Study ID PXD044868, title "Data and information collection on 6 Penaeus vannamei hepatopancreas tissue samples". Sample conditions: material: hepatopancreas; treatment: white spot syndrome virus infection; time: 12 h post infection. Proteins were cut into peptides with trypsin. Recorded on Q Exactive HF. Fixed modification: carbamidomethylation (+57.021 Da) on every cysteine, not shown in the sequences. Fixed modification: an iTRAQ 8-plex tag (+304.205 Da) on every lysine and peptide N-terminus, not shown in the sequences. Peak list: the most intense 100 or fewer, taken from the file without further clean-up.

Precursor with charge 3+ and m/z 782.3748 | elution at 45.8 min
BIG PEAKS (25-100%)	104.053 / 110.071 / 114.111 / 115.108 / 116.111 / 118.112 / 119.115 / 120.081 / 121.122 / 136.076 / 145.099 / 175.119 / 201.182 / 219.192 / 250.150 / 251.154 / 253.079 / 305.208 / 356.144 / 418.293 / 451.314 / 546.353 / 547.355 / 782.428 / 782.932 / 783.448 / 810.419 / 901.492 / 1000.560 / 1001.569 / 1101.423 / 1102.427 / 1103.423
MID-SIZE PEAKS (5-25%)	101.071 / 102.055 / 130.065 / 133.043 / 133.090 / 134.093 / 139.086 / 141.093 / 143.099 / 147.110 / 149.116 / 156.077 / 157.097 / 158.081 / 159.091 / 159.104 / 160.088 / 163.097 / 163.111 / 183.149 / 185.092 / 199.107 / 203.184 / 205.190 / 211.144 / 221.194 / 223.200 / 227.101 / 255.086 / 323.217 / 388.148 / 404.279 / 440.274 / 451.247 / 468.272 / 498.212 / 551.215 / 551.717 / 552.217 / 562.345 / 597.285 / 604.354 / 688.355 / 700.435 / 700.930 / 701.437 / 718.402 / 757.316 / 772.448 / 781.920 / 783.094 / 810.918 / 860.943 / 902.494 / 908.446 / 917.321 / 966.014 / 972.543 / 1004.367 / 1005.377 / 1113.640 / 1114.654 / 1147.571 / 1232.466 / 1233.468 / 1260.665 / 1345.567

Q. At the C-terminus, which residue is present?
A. It is arginine (R).

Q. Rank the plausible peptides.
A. {"IQPEEVLMPSCCVCYR": "99%"}

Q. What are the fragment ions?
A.
- tag reporter, 114.111
- b2, 546.353
- tag reporter, 116.111
- y8, 1101.423
- tag reporter, 115.108
- tag reporter, 118.112
- tag reporter, 121.122
- b1, 418.293
- b5, 901.492
- tag reporter, 119.115
- b6, 1000.560
- y8 isotope, 1102.427
- y1, 175.119
- int(PEE), 356.144
- immonium M, 104.053
- y8 2nd isotope, 1103.423
- immonium Y, 136.076
- b2 isotope, 547.355
- b6 isotope, 1001.569
- b5 isotope, 902.494
- y8++, 551.215
- b7, 1113.640
- y7, 1004.367
- y8++ isotope, 551.717
- y9, 1232.466
- b4, 772.448
- immonium C(cam), 133.043
- y9 isotope, 1233.468
- y5, 757.316
- immonium E, 102.055
- immonium Q, 101.071
- y3, 498.212
- y7 isotope, 1005.377
- y8++ 2nd isotope, 552.217
- y4, 597.285

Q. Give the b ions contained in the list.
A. b1, b2, b4, b5, b6 and b7.

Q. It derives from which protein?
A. Protein spaetzle (C7M84_008914, A0A3R7QAA5), residues 361 to 376.

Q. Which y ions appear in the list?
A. y1, y3, y4, y5, y7, y8 and y9.

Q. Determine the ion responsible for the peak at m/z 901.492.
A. m/z 901.492 is labelled b5, which refers to the first 5 residues (IQPEE), charge 1+.